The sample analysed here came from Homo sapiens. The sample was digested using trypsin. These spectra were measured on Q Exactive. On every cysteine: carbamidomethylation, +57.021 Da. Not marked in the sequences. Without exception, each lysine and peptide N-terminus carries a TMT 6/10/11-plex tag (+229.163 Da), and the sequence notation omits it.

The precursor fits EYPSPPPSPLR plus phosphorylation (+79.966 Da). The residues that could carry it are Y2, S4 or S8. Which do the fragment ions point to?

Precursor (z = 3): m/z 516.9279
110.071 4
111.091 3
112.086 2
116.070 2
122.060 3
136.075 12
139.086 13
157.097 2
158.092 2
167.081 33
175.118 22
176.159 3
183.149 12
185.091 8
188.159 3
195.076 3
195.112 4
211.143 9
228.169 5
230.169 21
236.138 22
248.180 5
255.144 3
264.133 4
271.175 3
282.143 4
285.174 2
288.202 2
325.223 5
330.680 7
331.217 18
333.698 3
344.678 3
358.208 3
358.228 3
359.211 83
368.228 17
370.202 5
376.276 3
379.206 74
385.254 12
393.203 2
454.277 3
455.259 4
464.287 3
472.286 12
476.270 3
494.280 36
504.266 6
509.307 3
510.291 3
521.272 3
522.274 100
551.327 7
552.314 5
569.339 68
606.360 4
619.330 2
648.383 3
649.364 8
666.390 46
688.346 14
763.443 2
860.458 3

Checked against b2+ at 522.274 and b3+ at 619.330: S4 fits, no fit for Y2. A fit to y4+ at 472.286, y5+ at 569.339 and y6+ at 666.390 is obtained with S4 and not with S8. The residue carrying it is S4: EYPS(ph)PPPSPLR.

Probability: 0.99
Peaks accounted for: 175.118 is y1+, 288.202 is y2+, 385.254 is y3+, 472.286 is y4+, 569.339 is y5+, 285.174 is y5++, 666.390 is y6+, 333.698 is y6++, 763.443 is y7+, 359.211 is b1+, 522.274 is b2+, 619.330 is b3+, 158.092 is y1-NH3+, 271.175 is y2-NH3+, 368.228 is y3-NH3+, 454.277 is y4-H2O+, 455.259 is y4-NH3+, 551.327 is y5-H2O+, 552.314 is y5-NH3+, 648.383 is y6-H2O+, 649.364 is y6-NH3+, 504.266 is b2-H2O+, 688.346 is b4-H3PO4+, 331.217 is a1+, 494.280 is a2+, 157.097 is internal PS-CO, 167.081 is internal PS-H2O, 183.149 is internal PL-CO, 185.091 is internal PS, 195.112 is internal PP, 211.143 is internal PL, 264.133 is internal PPS-H2O, 282.143 is internal PPS, 112.086 is R-NH3 immonium, 136.075 is Y immonium, 230.169 is tag ion